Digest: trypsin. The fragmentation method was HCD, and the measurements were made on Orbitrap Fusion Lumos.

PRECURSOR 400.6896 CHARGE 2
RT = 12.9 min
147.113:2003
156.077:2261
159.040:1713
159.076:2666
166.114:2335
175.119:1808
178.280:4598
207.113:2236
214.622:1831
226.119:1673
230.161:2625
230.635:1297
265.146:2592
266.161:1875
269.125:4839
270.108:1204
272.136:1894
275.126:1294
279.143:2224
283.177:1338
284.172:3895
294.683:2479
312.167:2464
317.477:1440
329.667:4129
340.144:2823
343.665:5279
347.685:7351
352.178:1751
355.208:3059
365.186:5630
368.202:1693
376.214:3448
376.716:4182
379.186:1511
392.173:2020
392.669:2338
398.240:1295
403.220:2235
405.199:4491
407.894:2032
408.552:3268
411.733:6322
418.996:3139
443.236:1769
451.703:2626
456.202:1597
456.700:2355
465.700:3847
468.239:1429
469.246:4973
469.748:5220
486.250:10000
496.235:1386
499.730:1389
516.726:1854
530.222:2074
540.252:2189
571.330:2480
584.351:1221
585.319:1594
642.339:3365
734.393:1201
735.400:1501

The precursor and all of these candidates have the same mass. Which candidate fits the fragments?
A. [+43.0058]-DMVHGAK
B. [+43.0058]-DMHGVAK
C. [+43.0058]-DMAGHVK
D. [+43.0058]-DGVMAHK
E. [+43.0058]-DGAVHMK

Result: D, [+43.0058]-DGVMAHK. Ion matches (b and y): 3 for A, 3 for B, 3 for C, 7 for D and 4 for E.

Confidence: 85%
Labelled peaks:
147.11: y1
284.17: y2
355.21: y3
486.25: y4
585.32: y5
642.34: y6
159.04: b1
266.16: y2-18
468.24: y4-18
392.17: p-17^2